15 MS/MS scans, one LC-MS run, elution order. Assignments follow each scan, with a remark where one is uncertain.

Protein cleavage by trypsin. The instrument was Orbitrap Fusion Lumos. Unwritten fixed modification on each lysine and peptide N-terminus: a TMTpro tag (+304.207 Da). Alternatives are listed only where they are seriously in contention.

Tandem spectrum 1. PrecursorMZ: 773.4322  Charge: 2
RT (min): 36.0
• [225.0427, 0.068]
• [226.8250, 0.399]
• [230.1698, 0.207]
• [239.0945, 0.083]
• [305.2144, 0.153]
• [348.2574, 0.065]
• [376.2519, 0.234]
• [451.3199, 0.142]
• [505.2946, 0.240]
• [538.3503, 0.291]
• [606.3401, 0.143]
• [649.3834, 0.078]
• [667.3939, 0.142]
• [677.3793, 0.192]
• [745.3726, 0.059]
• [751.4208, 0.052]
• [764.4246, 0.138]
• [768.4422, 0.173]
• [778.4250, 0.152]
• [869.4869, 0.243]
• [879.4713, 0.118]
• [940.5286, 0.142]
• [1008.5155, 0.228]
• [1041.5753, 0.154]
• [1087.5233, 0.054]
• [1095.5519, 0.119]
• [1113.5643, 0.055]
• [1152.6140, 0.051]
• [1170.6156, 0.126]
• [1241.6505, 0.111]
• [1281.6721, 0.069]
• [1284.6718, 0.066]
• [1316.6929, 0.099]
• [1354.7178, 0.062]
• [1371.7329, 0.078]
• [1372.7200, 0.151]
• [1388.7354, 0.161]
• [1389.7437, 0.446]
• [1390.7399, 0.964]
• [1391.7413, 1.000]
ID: AQ[Deamidated]TATTESK
Probability: 99%
Next best: n/a
Monoisotopic mass: 1544.8543 Da | Error: -2.9 ppm
Interpreted peaks: 538.3503 -> y2+, 869.4869 -> y5+, 505.2946 -> b2+, 376.2519 -> b1+, 1008.5155 -> b7+, 677.3793 -> b4+, 768.4422 -> y4+, 1041.5753 -> y7+, 305.2144 -> intact tag, 778.4250 -> b5+, 606.3401 -> b3+, 667.3939 -> y3+, 940.5286 -> y6+, 451.3199 -> y1+, 764.4246 -> precursor-H2O++, 1170.6156 -> y8+, 1095.5519 -> b8+, 879.4713 -> b6+, 649.3834 -> y3-H2O+, 348.2574 -> a1+, 751.4208 -> y4-NH3+, 1152.6140 -> y8-H2O+

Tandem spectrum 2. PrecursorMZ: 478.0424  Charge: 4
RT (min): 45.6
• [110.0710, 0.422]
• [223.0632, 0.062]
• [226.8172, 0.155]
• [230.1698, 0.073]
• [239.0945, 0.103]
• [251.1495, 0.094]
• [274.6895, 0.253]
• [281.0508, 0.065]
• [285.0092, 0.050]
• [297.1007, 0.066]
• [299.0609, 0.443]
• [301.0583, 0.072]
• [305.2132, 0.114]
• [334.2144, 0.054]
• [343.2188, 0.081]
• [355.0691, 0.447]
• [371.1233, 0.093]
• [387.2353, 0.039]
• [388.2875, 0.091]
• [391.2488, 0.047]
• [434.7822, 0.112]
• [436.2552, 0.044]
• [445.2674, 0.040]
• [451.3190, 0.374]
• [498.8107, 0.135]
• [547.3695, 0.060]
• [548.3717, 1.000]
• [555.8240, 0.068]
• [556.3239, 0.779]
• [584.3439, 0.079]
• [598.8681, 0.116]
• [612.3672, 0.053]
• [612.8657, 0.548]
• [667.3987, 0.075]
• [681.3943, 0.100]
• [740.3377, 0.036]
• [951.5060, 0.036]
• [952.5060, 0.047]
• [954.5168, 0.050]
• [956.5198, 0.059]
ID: MKQN[Deamidated]LHPK
Probability: 50%
Next best: MKQN[Deamidated]IHPK - 50%
Mass alone cannot separate the I and L versions.
Interpreted peaks (top candidate): 548.3717 -> y2+, 556.3239 -> b4++, 612.8657 -> b5++, 110.0710 -> imm. H, 451.3190 -> y1+, 274.6895 -> y2++, 498.8107 -> b3++, 305.2132 -> intact tag, 434.7822 -> b2++, 681.3943 -> b6++, 251.1495 -> int(LH), 343.2188 -> y3++, 391.2488 -> y4-NH3++, 436.2552 -> b1+

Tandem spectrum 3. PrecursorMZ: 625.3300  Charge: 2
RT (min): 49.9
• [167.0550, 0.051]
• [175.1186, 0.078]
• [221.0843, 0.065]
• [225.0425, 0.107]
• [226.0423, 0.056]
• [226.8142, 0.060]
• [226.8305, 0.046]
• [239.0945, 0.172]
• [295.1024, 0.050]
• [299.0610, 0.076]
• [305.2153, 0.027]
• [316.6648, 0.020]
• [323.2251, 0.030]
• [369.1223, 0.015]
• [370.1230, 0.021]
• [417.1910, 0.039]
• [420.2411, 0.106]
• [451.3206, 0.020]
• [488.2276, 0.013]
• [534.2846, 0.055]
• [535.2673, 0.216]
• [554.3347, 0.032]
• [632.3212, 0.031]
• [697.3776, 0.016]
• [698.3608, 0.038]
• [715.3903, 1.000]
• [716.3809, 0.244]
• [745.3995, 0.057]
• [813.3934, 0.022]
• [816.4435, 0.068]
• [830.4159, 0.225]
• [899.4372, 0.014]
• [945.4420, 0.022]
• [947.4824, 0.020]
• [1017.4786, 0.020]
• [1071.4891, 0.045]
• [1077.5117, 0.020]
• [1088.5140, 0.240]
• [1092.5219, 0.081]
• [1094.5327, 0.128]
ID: N[Deamidated]DPLAMQR
Probability: 99%
Next best: n/a
Monoisotopic mass: 1248.6457 Da | Error: -0.2 ppm
Interpreted peaks: 715.3903 -> y6+, 830.4159 -> y7+, 535.2673 -> b2+, 420.2411 -> b1+, 175.1186 -> y1+, 816.4435 -> b5+, 745.3995 -> b4+, 417.1910 -> y3-NH3+, 698.3608 -> y6-NH3+, 632.3212 -> b3+, 305.2153 -> intact tag, 813.3934 -> y7-NH3+, 947.4824 -> b6+, 488.2276 -> y4-NH3+

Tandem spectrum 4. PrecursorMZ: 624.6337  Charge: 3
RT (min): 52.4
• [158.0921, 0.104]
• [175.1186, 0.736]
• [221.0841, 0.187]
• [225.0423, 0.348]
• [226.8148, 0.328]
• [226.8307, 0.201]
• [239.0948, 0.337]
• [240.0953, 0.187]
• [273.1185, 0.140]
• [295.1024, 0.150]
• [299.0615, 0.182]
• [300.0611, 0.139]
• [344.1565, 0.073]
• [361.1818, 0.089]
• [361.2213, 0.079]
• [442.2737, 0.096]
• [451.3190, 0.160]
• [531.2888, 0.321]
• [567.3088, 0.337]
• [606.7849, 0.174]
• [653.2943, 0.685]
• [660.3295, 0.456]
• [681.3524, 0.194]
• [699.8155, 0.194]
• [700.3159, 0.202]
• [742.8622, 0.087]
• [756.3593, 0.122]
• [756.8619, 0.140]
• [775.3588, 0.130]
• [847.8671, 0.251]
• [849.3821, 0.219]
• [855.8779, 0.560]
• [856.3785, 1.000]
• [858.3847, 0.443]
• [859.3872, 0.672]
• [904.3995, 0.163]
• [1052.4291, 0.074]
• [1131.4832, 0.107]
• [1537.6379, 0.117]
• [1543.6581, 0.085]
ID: FDNMREDEGLADR
Probability: 99%
Next best: n/a
Monoisotopic mass: 1870.8804 Da | Error: -0.6 ppm | Termini: one end was not made by the enzyme
Interpreted peaks: 175.1186 -> y1+, 653.2943 -> y11++, 660.3295 -> y6+, 567.3088 -> b2+, 531.2888 -> y5+, 849.3821 -> b12++, 700.3159 -> b9++ isotope, 681.3524 -> b3+, 699.8155 -> b9++, 606.7849 -> b7++, 904.3995 -> y8+, 756.8619 -> b10++ isotope, 273.1185 -> y2-NH3+, 775.3588 -> y7+, 756.3593 -> b10++, 158.0921 -> y1-NH3+, 361.1818 -> y3+, 344.1565 -> y3-NH3+

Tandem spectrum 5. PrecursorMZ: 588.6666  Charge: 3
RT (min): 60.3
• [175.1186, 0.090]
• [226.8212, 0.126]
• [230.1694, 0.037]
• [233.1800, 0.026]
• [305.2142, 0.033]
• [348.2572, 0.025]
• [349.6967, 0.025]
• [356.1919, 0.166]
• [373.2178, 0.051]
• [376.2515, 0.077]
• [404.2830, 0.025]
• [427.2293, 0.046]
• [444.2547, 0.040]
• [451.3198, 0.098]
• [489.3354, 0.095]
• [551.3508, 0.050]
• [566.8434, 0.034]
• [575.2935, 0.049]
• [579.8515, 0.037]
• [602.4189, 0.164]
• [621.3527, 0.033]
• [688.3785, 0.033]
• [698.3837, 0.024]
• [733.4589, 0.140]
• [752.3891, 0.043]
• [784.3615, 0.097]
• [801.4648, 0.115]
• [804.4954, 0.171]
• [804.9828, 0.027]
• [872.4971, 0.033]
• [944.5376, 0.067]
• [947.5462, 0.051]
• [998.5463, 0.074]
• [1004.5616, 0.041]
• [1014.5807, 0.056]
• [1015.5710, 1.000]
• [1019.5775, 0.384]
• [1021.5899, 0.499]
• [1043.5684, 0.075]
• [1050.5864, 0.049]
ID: no peptide assigned

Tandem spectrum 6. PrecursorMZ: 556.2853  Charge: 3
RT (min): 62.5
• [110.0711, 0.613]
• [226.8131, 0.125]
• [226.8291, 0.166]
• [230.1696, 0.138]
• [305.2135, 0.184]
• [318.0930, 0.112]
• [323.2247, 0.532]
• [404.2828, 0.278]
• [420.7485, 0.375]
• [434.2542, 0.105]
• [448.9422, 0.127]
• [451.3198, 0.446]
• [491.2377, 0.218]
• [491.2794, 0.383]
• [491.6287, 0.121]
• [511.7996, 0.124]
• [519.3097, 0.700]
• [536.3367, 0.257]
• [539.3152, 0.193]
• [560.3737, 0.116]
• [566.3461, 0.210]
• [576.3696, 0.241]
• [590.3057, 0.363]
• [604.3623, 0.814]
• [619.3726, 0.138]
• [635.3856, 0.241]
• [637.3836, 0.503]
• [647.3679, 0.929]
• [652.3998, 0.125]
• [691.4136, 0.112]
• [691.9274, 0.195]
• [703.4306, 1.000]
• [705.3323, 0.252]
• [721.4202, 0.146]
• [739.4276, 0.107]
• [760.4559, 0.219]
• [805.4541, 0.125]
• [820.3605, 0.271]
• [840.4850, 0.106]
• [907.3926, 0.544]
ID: VDQLSN[Deamidated]DVNAMR
Probability: 99%
Next best: n/a
Monoisotopic mass: 1665.8317 Da | Error: +1.4 ppm
Interpreted peaks: 647.3679 -> b3+, 519.3097 -> b2+, 907.3926 -> y8+, 590.3057 -> y5+, 404.2828 -> b1+, 820.3605 -> y7+, 705.3323 -> y6+, 760.4559 -> b4+, 491.2377 -> y4+, 305.2135 -> intact tag, 619.3726 -> a3+, 318.0930 -> int(SN[Deamidated]D)

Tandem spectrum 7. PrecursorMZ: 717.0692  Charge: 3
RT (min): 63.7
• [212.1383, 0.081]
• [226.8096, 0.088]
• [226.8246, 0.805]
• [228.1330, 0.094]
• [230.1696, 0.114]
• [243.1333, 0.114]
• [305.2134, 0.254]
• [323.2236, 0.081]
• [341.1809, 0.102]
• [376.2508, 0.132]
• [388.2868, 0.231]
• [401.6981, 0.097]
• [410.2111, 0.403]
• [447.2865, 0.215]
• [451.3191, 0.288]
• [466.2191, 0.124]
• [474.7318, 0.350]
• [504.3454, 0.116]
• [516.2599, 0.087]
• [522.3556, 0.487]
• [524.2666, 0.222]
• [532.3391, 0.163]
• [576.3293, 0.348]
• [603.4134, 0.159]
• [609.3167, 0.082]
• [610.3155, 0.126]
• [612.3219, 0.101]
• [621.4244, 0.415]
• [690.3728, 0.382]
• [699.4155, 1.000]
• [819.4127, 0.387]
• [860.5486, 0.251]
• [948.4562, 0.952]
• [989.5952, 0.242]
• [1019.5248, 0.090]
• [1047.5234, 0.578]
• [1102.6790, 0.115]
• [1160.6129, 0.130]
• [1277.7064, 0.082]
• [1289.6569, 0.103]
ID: AAENEEVIEGT[Dehydrated]VVAK
Probability: 85%
Next best: something unlisted - 15%
Monoisotopic mass: 2148.1923 Da | Error: -3.1 ppm
Interpreted peaks: 948.4562 -> b6+, 1047.5234 -> b7+, 522.3556 -> y2+, 621.4244 -> y3+, 819.4127 -> b5+, 690.3728 -> b4+, 576.3293 -> b3+, 451.3191 -> y1+, 305.2134 -> intact tag, 860.5486 -> y6+, 989.5952 -> y7+, 447.2865 -> b2+, 603.4134 -> y3-H2O+, 376.2508 -> b1+, 1160.6129 -> b8+, 504.3454 -> y2-H2O+, 1102.6790 -> y8+, 243.1333 -> int(IE), 1289.6569 -> b9+, 1019.5248 -> a7+

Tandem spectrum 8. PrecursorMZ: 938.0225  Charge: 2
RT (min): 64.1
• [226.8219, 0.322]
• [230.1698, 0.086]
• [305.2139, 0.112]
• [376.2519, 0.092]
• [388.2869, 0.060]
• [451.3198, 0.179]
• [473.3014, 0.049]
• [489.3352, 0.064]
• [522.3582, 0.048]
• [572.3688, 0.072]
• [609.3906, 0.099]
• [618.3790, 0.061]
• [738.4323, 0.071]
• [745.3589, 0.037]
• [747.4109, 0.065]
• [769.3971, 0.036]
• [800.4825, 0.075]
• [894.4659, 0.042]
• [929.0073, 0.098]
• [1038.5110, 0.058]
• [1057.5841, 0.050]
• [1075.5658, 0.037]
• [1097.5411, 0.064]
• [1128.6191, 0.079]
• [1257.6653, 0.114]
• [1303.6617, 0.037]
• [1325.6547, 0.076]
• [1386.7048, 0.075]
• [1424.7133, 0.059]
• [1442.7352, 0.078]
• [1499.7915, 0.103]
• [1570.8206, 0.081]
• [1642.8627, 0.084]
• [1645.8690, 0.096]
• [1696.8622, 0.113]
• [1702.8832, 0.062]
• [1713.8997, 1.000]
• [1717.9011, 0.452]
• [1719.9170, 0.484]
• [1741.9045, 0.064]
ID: ALEEAGAEVEVK plus a sodium ion in place of a proton (+21.982 Da), site not determined
Probability: 90%
Next best: n/a
Interpreted peaks: 451.3198 -> y1+, 1257.6653 -> y9+, 305.2139 -> intact tag, 1499.7915 -> y11+, 929.0073 -> precursor-H2O++, 376.2519 -> b1+, 1128.6191 -> y8+, 1325.6547 -> b10+, 1386.7048 -> y10+, 800.4825 -> y4+, 489.3352 -> b2+, 618.3790 -> b3+, 1424.7133 -> b11+, 1057.5841 -> y7+, 1075.5658 -> b8+

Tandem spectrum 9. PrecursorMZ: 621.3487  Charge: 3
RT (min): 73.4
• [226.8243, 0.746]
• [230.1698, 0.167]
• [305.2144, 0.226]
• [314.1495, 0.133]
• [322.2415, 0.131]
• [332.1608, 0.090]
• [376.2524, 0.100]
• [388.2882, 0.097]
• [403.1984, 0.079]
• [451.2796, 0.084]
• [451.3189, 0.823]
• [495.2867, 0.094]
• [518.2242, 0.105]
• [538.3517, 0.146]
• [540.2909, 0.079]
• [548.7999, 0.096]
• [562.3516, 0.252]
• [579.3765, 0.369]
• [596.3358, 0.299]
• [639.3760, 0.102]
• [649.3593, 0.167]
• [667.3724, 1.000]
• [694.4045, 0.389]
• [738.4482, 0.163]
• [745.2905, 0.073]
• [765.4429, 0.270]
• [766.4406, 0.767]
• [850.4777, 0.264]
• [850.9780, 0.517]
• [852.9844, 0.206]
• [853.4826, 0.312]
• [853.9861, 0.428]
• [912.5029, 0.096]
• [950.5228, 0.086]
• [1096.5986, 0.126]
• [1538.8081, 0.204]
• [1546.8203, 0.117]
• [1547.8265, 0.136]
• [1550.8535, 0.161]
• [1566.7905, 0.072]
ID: W[Trp->Kynurenin]TAVPSFADQK
Probability: 90%
Next best: n/a
Monoisotopic mass: 1861.0231 Da | Error: +0.6 ppm
Interpreted peaks: 667.3724 -> b3+, 451.3189 -> y1+, 766.4406 -> b4+, 694.4045 -> y3+, 579.3765 -> y2+, 596.3358 -> b2+, 765.4429 -> y4+, 562.3516 -> y2-NH3+, 305.2144 -> intact tag, 649.3593 -> b3-H2O+, 738.4482 -> a4+, 314.1495 -> int(PSF-H2O), 1096.5986 -> y7+, 518.2242 -> int(PSFAD), 639.3760 -> a3+, 548.7999 -> y7++, 912.5029 -> y5+, 495.2867 -> b1+, 332.1608 -> int(PSF), 950.5228 -> b6+, 540.2909 -> y7-NH3++, 403.1984 -> int(PSFA)

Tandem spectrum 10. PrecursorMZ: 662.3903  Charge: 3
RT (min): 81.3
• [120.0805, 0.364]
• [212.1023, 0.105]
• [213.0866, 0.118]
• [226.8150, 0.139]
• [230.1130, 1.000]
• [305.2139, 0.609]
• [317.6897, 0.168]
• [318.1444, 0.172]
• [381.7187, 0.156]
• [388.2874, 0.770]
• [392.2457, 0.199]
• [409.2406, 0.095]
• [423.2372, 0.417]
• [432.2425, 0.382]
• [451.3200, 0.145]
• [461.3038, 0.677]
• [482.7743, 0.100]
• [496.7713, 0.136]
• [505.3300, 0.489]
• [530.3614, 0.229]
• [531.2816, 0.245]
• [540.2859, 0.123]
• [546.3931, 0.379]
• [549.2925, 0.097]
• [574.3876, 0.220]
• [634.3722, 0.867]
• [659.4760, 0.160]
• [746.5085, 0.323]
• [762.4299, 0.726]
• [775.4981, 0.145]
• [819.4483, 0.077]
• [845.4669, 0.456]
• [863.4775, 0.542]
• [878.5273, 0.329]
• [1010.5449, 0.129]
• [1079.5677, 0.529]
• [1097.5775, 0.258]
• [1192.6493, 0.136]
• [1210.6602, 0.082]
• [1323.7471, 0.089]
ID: SIEQTFSIIKPN
Probability: 99%
Next best: n/a
Monoisotopic mass: 1984.1490 Da | Error: +0.0 ppm | Termini: one end was not made by the enzyme
Interpreted peaks: 230.1130 -> y2+, 634.3722 -> b3+, 762.4299 -> b4+, 305.2139 -> intact tag, 863.4775 -> b5+, 1079.5677 -> b7-H2O+, 505.3300 -> b2+, 845.4669 -> b5-H2O+, 546.3931 -> int(IK), 120.0805 -> imm. F, 878.5273 -> b10++, 746.5085 -> int(SIIK), 1097.5775 -> b7+, 530.3614 -> int(KP), 392.2457 -> b1+, 659.4760 -> int(IIK), 775.4981 -> y4+, 1192.6493 -> b8-H2O+, 1010.5449 -> b6+, 213.0866 -> y2-NH3+, 212.1023 -> y2-H2O+, 1323.7471 -> b9+, 1210.6602 -> b8+

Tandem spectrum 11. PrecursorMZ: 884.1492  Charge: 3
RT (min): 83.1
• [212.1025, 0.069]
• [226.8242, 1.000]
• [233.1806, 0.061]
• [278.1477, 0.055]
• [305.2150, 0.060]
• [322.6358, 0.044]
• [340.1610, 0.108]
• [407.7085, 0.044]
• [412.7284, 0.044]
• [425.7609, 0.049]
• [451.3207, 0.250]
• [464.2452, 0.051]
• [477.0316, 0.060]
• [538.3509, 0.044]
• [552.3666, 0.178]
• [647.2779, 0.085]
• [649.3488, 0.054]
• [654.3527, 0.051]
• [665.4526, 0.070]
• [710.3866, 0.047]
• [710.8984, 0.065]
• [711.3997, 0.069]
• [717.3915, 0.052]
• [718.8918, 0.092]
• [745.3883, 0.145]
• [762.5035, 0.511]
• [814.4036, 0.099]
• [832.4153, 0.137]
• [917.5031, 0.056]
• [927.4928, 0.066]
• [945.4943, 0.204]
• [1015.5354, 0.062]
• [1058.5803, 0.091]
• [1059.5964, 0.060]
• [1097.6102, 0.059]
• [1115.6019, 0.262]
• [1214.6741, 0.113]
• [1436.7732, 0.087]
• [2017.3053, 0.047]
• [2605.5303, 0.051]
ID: GYGYSLLGVPNQN[Deamidated]GYPLTK
Probability: 85%
Next best: something unlisted - 15%
Monoisotopic mass: 2649.4299 Da | Error: -1.6 ppm
Interpreted peaks: 762.5035 -> y4+, 1115.6019 -> b8+, 451.3207 -> y1+, 945.4943 -> b6+, 552.3666 -> y2+, 745.3883 -> b4+, 832.4153 -> b5+, 1214.6741 -> b9+, 340.1610 -> int(PNQ), 814.4036 -> b5-H2O+, 718.8918 -> y10++, 1058.5803 -> b7+, 1436.7732 -> y10+, 665.4526 -> y3+, 212.1025 -> int(PN), 927.4928 -> b6-H2O+, 305.2150 -> intact tag, 1097.6102 -> y7+, 917.5031 -> a6+, 717.3915 -> a4+, 710.3866 -> y10-NH3++

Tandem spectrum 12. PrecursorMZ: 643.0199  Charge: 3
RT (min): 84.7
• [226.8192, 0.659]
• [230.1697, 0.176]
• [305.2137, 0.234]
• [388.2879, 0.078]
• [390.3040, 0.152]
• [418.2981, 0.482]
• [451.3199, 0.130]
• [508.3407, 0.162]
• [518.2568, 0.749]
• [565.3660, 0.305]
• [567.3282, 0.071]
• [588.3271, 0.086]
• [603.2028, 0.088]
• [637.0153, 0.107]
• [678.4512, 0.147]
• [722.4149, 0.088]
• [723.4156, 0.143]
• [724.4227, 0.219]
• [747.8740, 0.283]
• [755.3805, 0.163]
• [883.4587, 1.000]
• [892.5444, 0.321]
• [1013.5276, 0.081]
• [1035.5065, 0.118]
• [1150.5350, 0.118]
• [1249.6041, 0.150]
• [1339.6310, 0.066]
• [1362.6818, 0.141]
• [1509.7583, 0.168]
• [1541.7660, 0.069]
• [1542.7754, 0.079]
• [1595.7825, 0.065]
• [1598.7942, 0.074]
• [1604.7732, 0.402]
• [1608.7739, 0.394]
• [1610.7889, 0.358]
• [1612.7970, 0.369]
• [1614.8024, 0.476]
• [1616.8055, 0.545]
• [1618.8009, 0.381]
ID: LFIVDSMASEGK and a sodium ion in place of a proton (+21.982 Da), position not fixed by the fragments
Probability: 90%
Next best: n/a
Interpreted peaks: 518.2568 -> y7++, 418.2981 -> b1+, 892.5444 -> b5+, 565.3660 -> b2+, 305.2137 -> intact tag, 1509.7583 -> y11+, 755.3805 -> y11++, 508.3407 -> y2+, 390.3040 -> a1+, 1249.6041 -> y9+, 678.4512 -> b3+, 1362.6818 -> y10+, 451.3199 -> y1+, 1035.5065 -> y7+, 1150.5350 -> y8+, 637.0153 -> precursor-H2O+++

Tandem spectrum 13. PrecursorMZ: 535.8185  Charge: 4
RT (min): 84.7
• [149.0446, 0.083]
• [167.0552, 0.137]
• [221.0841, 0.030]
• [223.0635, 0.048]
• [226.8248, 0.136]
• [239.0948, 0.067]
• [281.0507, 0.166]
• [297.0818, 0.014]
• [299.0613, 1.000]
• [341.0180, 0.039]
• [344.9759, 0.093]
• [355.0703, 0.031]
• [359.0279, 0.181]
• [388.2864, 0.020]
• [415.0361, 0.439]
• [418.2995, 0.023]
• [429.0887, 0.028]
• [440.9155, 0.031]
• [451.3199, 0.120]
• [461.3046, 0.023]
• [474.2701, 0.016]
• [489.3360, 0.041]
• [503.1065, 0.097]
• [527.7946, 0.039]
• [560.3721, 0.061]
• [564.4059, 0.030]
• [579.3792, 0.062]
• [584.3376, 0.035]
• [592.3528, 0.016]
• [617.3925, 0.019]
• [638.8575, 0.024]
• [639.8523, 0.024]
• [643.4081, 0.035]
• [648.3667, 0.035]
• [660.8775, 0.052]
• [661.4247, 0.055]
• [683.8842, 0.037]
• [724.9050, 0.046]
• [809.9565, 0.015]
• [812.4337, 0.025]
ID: LAATIAQLPDQIGAK, carrying a sodium ion in place of a proton (+21.982 Da) at an undetermined site
Probability: 90%
Next best: n/a
Interpreted peaks: 451.3199 -> y1+, 579.3792 -> y3+, 560.3721 -> b3+, 661.4247 -> b4+, 489.3360 -> b2+, 527.7946 -> y7++, 683.8842 -> y10++, 584.3376 -> y8++, 643.4081 -> b4-H2O+, 648.3667 -> y9++, 639.8523 -> y9-NH3++, 418.2995 -> b1+

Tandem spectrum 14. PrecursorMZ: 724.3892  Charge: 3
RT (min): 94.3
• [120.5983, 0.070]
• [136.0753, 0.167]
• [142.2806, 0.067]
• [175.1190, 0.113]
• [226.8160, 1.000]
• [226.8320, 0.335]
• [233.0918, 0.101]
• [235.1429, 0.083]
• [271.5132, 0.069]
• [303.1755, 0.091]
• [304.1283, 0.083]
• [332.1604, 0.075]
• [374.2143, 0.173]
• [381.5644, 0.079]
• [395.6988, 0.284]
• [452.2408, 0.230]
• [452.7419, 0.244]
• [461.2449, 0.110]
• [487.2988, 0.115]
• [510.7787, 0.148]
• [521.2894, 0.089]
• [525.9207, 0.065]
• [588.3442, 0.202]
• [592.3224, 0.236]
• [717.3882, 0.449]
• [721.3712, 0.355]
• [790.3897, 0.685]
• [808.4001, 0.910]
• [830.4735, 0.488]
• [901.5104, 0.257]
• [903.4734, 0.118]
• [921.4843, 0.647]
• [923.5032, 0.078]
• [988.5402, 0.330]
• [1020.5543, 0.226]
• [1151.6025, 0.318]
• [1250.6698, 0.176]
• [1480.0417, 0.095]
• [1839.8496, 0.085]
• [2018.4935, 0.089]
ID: S[Formyl]TAESIVYSALETLAQR
Probability: 55%
Next best: ST[Formyl]AESIVYSALETLAQR - 35%
Too few site-determining ions to place the modification firmly.
Interpreted peaks (top candidate): 808.4001 -> b5+, 790.3897 -> b5-H2O+, 921.4843 -> b6+, 830.4735 -> y7+, 717.3882 -> y6+, 721.3712 -> b4+, 988.5402 -> y9+, 1151.6025 -> y10+, 901.5104 -> y8+, 592.3224 -> b3+, 1020.5543 -> b7+, 588.3442 -> y5+, 1250.6698 -> y11+, 374.2143 -> y3+, 136.0753 -> imm. Y, 903.4734 -> b6-H2O+, 487.2988 -> y4+, 175.1190 -> y1+, 303.1755 -> y2+, 521.2894 -> b2+

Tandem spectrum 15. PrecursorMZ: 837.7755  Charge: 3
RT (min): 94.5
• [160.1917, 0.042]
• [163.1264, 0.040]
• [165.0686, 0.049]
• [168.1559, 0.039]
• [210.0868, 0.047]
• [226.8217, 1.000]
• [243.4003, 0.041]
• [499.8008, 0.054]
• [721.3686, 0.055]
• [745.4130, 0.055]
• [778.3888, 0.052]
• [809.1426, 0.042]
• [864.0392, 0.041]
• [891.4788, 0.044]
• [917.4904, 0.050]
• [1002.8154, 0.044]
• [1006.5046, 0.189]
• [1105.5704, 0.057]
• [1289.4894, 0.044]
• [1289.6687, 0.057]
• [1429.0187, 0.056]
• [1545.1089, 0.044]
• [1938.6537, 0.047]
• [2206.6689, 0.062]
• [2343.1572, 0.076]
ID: EGETGIDVIAYAAHIAAQLGAH
Probability: 90%
Next best: n/a
Monoisotopic mass: 2510.3090 Da | Error: -1.7 ppm | Termini: one end was not made by the enzyme
Interpreted peaks: 1006.5046 -> b7+, 1289.6687 -> b10+, 1105.5704 -> b8+, 721.3686 -> b4+, 778.3888 -> b5+, 917.4904 -> y9+, 891.4788 -> b6+